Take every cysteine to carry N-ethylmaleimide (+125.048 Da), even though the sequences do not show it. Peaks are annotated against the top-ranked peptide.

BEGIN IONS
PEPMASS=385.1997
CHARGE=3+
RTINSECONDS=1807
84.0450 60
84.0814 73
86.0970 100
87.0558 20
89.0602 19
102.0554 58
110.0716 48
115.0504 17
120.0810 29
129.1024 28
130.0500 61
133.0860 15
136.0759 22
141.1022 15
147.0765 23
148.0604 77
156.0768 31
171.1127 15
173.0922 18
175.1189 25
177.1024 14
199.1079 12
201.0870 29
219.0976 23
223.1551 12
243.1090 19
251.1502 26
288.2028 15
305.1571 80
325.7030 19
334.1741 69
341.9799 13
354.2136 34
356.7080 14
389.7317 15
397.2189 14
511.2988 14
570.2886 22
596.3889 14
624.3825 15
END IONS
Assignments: {"imm. E-H2O": 84.0450, "imm. L/I": 86.0970, "imm. E": 102.0554, "imm. H": 110.0716, "y1-H2O": 130.0500, "y1": 148.0604, "y2-H2O": 201.0870, "y2": 219.0976, "a2": 223.1551, "b2": 251.1502}
Candidates, best first:
* HLEK(+114.04)IAEAE (confidence 0.35)
Measured neutral mass: 1152.577 Da

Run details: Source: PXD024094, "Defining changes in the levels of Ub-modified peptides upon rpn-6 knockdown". Source species: Caenorhabditis elegans. Study of how proteasome loss changes ubiquitinated peptides in young adult Caenorhabditis elegans. Day-5 adult worms were fed control vector RNAi or rpn-6 RNAi, and diGly-modified peptides were enriched and quantified label-free. Sample details: material: whole worms; genotype: wild type; time: day 5 of adulthood; extract: diGly (K-ε-GG) peptide enrichment; treatment: rpn-6 RNAi. The sample was digested using trypsin. MS/MS on Q Exactive HF, fragmentation by HCD.